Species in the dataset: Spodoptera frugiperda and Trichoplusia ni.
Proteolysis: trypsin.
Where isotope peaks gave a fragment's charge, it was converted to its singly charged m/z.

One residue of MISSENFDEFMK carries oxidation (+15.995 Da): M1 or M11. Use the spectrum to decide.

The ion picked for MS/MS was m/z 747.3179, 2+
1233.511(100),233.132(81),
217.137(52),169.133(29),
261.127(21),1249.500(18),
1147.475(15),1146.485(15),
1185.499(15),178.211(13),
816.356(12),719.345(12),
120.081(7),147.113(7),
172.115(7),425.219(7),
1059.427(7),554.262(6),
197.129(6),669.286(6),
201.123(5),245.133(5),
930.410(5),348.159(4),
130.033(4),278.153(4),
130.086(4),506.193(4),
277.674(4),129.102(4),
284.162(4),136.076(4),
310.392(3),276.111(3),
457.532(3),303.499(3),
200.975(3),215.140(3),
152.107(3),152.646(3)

So it is M1: M(+15.99)ISSENFDEFMK. Fits M1, not M11: b2+ at 261.127, y9+ at 1146.485 and y10+ at 1233.511.

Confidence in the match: near certain, 99%
Explained peaks:
147.113  y1+
278.153  y2+
425.219  y3+
554.262  y4+
669.286  y5+
816.356  y6+
930.410  y7+
1059.427  y8+
1146.485  y9+
1233.511  y10+
261.127  b2+
348.159  b3+
129.102  y1-H2O+
130.086  y1-NH3+
197.129  b2-CH4SO+
284.162  b3-CH4SO+
233.132  a2+
201.123  internal-IS
120.081  imm(F)